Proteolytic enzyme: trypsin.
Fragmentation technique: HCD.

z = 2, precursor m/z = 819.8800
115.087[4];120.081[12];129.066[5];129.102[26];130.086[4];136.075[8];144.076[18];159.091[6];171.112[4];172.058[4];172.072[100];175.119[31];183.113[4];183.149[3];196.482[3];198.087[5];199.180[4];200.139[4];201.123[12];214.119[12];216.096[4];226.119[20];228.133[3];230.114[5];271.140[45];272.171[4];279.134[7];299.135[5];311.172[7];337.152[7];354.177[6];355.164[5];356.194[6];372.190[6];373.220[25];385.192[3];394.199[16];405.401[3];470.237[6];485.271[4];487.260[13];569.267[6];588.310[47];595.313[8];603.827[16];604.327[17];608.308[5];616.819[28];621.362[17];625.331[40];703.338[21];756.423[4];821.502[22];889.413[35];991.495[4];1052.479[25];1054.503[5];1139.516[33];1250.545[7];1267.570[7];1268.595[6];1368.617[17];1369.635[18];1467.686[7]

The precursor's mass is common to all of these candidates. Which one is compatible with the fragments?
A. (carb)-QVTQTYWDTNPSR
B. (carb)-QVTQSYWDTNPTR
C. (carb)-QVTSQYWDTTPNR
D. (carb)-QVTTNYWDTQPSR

B - (carb)-QVTQSYWDTNPTR. Match counts for b and y ions: 8 for A, 14 for B, 12 for C and 12 for D.

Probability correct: 99%
What each peak is: 136.075 imm(Y) | 144.076 a1+ | 159.091 imm(W) | 172.072 b1+ | 175.119 y1+ | 183.113 internal-VT-H2O | 198.087 internal-QS-H2O | 201.123 internal-VT | 216.096 internal-QS | 230.114 internal-TQ | 271.140 b2+ | 354.177 b3-H2O+ | 355.164 b3-NH3+ | 356.194 y3-NH3+ | 372.190 b3+ | 373.220 y3+ | 470.237 y4-NH3+ | 487.260 y4+ | 569.267 b5-H2O+ | 588.310 y5+ | 703.338 y6+ | 889.413 y7+ | 1052.479 y8+ | 1139.516 y9+ | 1250.545 y10-NH3+ | 1267.570 y10+ | 1368.617 y11+ | 1467.686 y12+